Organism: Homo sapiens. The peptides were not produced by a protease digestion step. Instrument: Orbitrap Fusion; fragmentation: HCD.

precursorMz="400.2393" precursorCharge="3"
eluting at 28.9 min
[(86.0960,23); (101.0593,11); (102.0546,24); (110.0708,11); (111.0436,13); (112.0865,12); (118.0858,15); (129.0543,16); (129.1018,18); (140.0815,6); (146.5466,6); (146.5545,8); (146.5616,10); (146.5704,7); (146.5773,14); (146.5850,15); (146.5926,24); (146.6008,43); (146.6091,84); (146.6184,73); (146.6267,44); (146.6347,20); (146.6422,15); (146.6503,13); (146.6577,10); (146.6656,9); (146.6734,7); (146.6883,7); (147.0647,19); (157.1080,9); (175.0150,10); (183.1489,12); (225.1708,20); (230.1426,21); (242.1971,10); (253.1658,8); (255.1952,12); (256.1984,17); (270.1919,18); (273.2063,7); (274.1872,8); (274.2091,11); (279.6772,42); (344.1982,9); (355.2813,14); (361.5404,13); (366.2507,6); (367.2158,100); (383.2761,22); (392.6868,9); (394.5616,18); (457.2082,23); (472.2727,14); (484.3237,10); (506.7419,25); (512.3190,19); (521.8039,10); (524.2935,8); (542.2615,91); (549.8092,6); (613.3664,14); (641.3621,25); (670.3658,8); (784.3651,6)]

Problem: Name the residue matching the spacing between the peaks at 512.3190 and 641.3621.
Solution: The match is glutamate (E): gap 129.0431, residue mass 129.0426.

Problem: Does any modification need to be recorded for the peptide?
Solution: No, none.

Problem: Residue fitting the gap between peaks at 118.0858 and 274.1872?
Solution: The distance between the peaks is 156.1014, which fits the residue mass of arginine (R), 156.1011.

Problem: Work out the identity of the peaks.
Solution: 118.0858: y(1), 274.1872: y(2), 279.6772: y(4) 2+, 344.1982: y(5) 2+, 521.8039: y(8) 2+, 270.1919: b(2), 383.2761: b(3), 512.3190: b(4), 641.3621: b(5), 670.3658: y(5)-NH3, 253.1658: b(2)-NH3, 366.2507: b(3)-NH3, 242.1971: a(2), 355.2813: a(3), 484.3237: a(4), 613.3664: a(5), 394.5616: p-NH3 3+, 86.0960: imm. L/I, 102.0546: imm. E, 112.0865: imm. R-NH3

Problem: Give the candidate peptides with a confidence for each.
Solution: RLLEEQRRV, 0.99

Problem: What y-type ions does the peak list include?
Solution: y1, y2, y4, y5 and y8.